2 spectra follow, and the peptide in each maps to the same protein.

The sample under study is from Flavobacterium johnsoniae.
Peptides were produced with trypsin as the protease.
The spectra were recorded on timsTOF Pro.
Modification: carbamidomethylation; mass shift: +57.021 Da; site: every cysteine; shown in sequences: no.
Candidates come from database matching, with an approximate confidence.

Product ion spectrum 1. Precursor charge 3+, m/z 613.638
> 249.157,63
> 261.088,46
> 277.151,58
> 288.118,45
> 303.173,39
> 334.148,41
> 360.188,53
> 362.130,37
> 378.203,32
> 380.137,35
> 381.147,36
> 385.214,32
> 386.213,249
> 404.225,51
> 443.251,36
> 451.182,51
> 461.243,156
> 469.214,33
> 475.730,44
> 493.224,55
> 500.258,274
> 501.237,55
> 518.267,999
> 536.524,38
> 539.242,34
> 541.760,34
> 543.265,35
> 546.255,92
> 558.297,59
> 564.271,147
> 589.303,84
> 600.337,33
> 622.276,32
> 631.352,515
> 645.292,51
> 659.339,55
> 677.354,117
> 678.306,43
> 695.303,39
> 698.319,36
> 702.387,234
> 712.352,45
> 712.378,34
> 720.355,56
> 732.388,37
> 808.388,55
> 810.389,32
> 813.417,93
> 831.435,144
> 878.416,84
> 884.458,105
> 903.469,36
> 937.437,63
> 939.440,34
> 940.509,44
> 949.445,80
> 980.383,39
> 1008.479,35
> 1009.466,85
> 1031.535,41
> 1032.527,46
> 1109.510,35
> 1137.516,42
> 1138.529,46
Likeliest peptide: LADTYLMEAEALGGTGAR
Posterior probability: 0.99
Assigned peaks:
m/z 303.173: y3
m/z 404.225: y4
m/z 461.243: y5
m/z 518.267: y6
m/z 631.352: y7
m/z 702.387: y8
m/z 831.435: y9
m/z 564.271: b5
m/z 677.354: b6
m/z 808.388: b7
m/z 937.437: b8
m/z 1008.479: b9
m/z 1137.516: b10
m/z 386.213: y4-H2O
m/z 500.258: y6-H2O
m/z 501.237: y6-NH3
m/z 813.417: y9-H2O
m/z 884.458: y10-H2O
m/z 546.255: b5-H2O
m/z 659.339: b6-H2O
m/z 288.118: int. ADT
m/z 378.203: int. TYL
m/z 451.182: int. ADTY

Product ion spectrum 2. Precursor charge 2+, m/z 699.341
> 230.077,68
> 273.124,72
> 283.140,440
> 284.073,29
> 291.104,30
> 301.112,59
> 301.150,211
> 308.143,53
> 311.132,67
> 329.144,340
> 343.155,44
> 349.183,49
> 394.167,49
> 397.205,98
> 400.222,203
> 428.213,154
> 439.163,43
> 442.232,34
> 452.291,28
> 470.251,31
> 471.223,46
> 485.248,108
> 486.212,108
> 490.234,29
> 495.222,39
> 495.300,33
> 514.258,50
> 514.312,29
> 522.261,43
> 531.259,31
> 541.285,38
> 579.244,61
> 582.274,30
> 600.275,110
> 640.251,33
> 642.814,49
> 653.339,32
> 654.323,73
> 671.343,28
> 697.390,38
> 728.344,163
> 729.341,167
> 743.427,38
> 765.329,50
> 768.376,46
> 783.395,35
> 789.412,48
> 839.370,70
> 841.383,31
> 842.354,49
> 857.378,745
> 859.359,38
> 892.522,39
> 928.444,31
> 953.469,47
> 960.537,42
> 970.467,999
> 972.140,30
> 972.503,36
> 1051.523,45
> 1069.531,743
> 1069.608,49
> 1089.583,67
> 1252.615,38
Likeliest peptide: GDGVVLEQDFYR
Posterior probability: 0.99
Assigned peaks:
m/z 485.248: y3
m/z 600.275: y4
m/z 728.344: y5
m/z 857.378: y6
m/z 970.467: y7
m/z 1069.531: y8
m/z 230.077: b3
m/z 329.144: b4
m/z 428.213: b5
m/z 582.274: y4-H2O
m/z 839.370: y6-H2O
m/z 1051.523: y8-H2O
m/z 311.132: b4-H2O
m/z 301.150: a4

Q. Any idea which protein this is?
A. Starch-binding associating with outer membrane (SAMN05444388_101373, A0A1M5GES7).

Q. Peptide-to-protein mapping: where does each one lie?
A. GDGVVLEQDFYR (32-43), LADTYLMEAEALGGTGAR (411-428).

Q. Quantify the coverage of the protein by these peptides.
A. Of 511 residues, they cover 30 (6%).